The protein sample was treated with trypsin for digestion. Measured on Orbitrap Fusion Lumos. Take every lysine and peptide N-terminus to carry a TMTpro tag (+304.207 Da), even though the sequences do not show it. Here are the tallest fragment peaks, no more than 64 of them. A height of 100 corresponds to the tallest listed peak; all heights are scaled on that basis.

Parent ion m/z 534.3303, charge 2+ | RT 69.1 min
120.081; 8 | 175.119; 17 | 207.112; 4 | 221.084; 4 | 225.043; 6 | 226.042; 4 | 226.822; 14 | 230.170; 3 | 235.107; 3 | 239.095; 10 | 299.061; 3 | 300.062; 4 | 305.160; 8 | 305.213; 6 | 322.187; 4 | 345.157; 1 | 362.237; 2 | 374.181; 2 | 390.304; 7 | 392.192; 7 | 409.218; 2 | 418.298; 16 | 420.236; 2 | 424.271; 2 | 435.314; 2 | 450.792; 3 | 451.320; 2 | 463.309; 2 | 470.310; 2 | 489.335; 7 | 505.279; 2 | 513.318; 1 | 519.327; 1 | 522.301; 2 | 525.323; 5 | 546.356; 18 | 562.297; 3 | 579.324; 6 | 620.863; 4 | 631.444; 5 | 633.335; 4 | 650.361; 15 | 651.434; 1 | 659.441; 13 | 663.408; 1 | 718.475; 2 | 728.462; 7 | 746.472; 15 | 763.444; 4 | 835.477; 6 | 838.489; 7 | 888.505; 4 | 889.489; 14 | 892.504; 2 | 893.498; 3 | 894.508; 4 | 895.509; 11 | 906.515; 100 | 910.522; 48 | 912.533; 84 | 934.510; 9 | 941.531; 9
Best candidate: IAGLSFR
Posterior probability: 99%
Close rivals: n/a
PTMs: only the fixed ones; Molecular formula: C43[13C]7H83N11[15N]2O12; Precursor mass error: +0.1 ppm; Share of listed intensity explained: 31%; Cleavages seen: 6 of 6; Order not fixed by the main ion series: none
Ion assignments:
| m/z | ion |
|---|---|
| 175.12 | y1 |
| 322.19 | y2 |
| 409.22 | y3 |
| 522.30 | y4 |
| 579.32 | y5 |
| 650.36 | y6 |
| 418.30 | b1 |
| 489.34 | b2 |
| 546.36 | b3 |
| 659.44 | b4 |
| 746.47 | b5 |
| 305.16 | y2-17 |
| 392.19 | y3-17 |
| 505.28 | y4-17 |
| 562.30 | y5-17 |
| 633.34 | y6-17 |
| 728.46 | b5-18 |
| 390.30 | a1 |
| 631.44 | a4 |
| 718.48 | a5 |
| 525.32 | parent-18^2 |
| 120.08 | F immonium |
| 305.21 | whole tag |